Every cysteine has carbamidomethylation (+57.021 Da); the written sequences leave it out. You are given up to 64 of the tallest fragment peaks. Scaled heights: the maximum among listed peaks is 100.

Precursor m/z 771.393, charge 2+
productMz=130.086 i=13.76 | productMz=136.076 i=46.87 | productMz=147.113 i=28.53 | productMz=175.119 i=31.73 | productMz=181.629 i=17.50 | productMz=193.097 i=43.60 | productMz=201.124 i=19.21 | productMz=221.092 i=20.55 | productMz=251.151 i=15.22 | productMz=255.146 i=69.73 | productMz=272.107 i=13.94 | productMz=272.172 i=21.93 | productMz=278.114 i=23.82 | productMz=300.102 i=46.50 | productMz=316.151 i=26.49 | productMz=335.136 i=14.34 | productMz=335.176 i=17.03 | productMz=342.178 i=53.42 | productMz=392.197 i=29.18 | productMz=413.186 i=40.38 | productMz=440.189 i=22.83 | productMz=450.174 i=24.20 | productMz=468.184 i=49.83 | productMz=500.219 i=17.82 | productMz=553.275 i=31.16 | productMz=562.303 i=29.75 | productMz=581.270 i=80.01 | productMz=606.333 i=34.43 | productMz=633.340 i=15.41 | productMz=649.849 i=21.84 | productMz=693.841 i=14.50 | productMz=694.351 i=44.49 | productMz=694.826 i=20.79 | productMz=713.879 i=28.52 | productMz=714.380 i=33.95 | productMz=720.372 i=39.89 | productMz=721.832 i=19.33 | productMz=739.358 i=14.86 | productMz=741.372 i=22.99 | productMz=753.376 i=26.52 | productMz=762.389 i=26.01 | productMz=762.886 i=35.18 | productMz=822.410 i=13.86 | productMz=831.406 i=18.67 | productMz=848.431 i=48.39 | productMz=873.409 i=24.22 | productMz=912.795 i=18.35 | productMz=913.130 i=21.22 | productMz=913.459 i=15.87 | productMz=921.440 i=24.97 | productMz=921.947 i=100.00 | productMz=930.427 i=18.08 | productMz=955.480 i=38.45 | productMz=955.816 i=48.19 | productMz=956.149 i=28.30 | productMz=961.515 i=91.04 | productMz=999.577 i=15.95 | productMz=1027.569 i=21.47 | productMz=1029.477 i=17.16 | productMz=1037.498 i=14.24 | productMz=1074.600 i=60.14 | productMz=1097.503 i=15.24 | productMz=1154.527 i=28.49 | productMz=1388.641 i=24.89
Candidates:
1. DGASHLIQSAGLGGMK (confidence 99%)
PTMs: none; Chemical formula: C64H108N20O22S; Monoisotopic mass: 1540.7668 Da; Intensity explained: 44%; Cleavages seen: 13 of 15; Neutral mass: 1540.771 Da
Identified fragments:
961.515 y10
581.270 b6
1074.600 y11
468.184 b5
848.431 y9
694.351 b7
720.372 y8
762.886 precursor-NH3++
606.333 y12++
714.380 y15++ isotope
553.275 a6
562.303 y6
392.197 y4
147.113 y1
713.879 y15++
762.389 precursor-H2O++
450.174 b5-H2O
440.189 a5
649.849 y13++
831.406 y9-NH3
335.176 y3
633.340 y7
1037.498 b11
822.410 b8
130.086 y1-NH3

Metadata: The analysed material came from Cricetulus griseus. Recorded for this sample: strain: CHO-K1GS (non-antibody producing); material: cell pellet; medium: CD FortiCHO with 4 mM L-glutamine; treatment: cycloheximide before harvest; dose: 100 µg/ml for 5 min; time: 96 h (exponential phase). Protein cleavage by trypsin. Instrument used: Orbitrap Eclipse. Fragmentation used: HCD.